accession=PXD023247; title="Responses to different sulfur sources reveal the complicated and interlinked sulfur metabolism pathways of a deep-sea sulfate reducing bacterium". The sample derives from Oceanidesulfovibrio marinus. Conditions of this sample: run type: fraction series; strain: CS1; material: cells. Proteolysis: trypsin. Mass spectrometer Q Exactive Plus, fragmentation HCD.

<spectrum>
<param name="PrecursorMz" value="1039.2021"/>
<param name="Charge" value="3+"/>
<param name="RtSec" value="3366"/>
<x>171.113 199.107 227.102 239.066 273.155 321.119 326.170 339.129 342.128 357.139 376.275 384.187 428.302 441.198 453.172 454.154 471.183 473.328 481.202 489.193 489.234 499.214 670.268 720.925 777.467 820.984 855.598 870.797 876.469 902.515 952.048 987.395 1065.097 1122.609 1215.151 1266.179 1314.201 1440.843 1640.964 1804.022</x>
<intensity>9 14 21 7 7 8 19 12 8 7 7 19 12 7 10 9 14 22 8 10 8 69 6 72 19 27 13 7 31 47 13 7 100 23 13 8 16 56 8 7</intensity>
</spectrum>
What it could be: {"EGSTNPTGQDPEVYSLPEMIDILRPK[TMT6plex]": "90%"}
PTMs: a TMT 6/10/11-plex tag on K26
Molecular formula: C133[13C]4H220N33[15N]O46S
Precursor error: +3.2 ppm
Observed mass: 3114.584 Da
Order not shown by the fragments: E1-N5, P6-T7, G8-Q9, P11-E12, P17-D21, I22-R24
Fragment matches:
mz,ion
171.113,internal PT-28
199.107,internal PT
227.102,internal PE
326.170,internal PEV
342.128,internal DPE
357.139,b4-18
376.275,y1
384.187,internal PTGQ
428.302,y5^2+
441.198,internal DPEV
471.183,b5-18
473.328,y2
489.193,b5
489.234,internal PEVY
499.214,internal PTGQD
670.268,b7-17
720.925,y10^2+
777.467,y11^2+
820.984,y12^2+
855.598,y5
902.515,y13^2+
952.048,y14^2+
987.395,b10
1065.097,y16^2+
1122.609,y17^2+
1215.151,y19^2+
1314.201,y21^2+
1440.843,y10
1640.964,y12
1804.022,y13